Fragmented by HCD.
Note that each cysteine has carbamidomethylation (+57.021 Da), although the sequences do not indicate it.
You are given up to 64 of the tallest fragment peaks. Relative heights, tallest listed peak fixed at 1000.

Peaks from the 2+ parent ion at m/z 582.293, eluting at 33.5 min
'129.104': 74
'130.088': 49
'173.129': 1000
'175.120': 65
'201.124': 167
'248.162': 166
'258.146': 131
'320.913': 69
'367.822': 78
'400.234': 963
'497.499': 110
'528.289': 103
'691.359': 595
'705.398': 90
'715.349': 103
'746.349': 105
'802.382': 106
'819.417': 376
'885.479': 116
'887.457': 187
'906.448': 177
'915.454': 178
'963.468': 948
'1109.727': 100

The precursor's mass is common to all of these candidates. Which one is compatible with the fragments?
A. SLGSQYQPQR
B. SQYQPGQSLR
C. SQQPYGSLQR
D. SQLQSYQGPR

Option A.

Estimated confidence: probable, 90%
Labelled peaks:
ion	m/z
y1 +R	175.120
y3 +PQ	400.234
y4 +Q	528.289
y5 +Y	691.359
y6 +Q	819.417
y7 +S	906.448
y8 +G	963.468
b2 +SL	201.124
b3 +G	258.146
y6-NH3	802.382
b7-H2O	746.349
a2	173.129